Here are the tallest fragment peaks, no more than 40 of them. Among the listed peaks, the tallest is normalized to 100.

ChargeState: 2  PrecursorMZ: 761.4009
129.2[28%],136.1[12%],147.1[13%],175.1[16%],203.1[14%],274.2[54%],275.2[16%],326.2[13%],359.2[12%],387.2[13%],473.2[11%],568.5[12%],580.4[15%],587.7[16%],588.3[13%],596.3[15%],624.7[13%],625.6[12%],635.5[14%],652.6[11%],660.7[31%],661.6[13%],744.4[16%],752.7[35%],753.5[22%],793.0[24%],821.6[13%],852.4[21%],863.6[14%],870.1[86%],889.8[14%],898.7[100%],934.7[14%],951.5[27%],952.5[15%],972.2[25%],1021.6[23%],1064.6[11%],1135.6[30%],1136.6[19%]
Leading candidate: SDALNSAIDKMTKK
Probability: 0.99
Monoisotopic mass: 1520.7868 Da; Explained intensity: 45%; From protein: Catenin alpha-1 (Ctnna1, P26231); Residues: 361-374
Peaks accounted for: 129.2 is y1-H2O | 147.1 is y1 | 175.1 is a2 | 203.1 is b2 | 274.2 is b3 | 275.2 is y2 | 359.2 is a4 | 387.2 is b4 | 473.2 is a5 | 568.5 is y10++ | 588.3 is b6 | 635.5 is y5 | 660.7 is y12++ | 744.4 is a8 | 752.7 is parent-H2O++ | 863.6 is y7 | 934.7 is y8 | 1021.6 is y9 | 1135.6 is y10 | 1136.6 is y10 isotope

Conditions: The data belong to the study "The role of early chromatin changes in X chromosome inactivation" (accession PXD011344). Taxon: Mus musculus. Conditions of this sample: strain: TX1072 female embryonic stem cell line or derived clone; material: embryonic stem cell nuclear extract; extract: anti-FLAG immunoprecipitation, on-bead digest. The protease used was trypsin. MS/MS on Orbitrap Fusion, fragmentation by HCD. Fragment masses are of low resolution, good to about 0.5 m/z.